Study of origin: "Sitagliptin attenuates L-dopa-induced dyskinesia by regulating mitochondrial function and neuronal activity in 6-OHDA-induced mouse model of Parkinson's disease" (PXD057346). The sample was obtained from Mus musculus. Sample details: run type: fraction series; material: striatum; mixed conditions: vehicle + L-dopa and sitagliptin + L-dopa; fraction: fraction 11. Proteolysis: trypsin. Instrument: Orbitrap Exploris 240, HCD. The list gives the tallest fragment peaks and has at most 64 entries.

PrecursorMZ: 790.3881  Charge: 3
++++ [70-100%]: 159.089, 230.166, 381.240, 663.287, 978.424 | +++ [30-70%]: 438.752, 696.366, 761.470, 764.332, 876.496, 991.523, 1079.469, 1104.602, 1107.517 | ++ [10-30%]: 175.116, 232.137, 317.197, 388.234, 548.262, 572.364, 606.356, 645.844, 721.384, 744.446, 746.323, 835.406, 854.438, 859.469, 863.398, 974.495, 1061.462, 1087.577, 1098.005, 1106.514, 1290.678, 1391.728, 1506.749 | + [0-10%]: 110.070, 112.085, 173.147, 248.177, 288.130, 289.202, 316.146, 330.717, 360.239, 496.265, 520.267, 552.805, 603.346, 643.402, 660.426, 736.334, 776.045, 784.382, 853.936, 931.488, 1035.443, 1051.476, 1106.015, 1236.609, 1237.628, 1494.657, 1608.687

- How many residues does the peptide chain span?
  The peptide is 17 residues long.

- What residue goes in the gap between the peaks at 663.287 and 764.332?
  Gap of 101.045 observed, consistent with residue mass 101.048 for threonine (T).

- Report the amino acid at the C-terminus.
  It is arginine (R).

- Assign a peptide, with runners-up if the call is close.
  (+229.16)-SAC(+57.02)DTVDTWLDDTAK(+229.16)GR, 99%

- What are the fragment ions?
  y(1) = 175.116, y(2) = 232.137, y(4) = 660.426, y(4)++ = 330.717, y(5) = 761.470, y(5)++ = 381.240, y(6) = 876.496, y(6)++ = 438.752, y(7) = 991.523, y(7)++ = 496.265, y(8) = 1104.602, y(8)++ = 552.805, y(9) = 1290.678, y(9)++ = 645.844, y(10) = 1391.728, y(10)++ = 696.366, y(11) = 1506.749, y(13)++ = 853.936, b(1) = 317.197, b(2) = 388.234, b(3) = 548.262, b(4) = 663.287, b(5) = 764.332, b(6) = 863.398, b(7) = 978.424, b(8) = 1079.469, b(12) = 1608.687, y(3)-NH3 = 572.364, y(4)-NH3 = 643.402, y(5)-NH3 = 744.446, y(6)-NH3 = 859.469, y(7)-NH3 = 974.495, y(8)-NH3 = 1087.577, b(5)-H2O = 746.323, b(8)-H2O = 1061.462, a(1) = 289.202, a(2) = 360.239, a(3) = 520.267, a(5) = 736.334, a(6) = 835.406, a(8) = 1051.476, p-H2O+++ = 784.382, internal TW = 288.130, internal DTV = 316.146, imm R-NH3 = 112.085, imm W = 159.089, cleaved tag = 230.166, y(13)++ iso1 = 854.438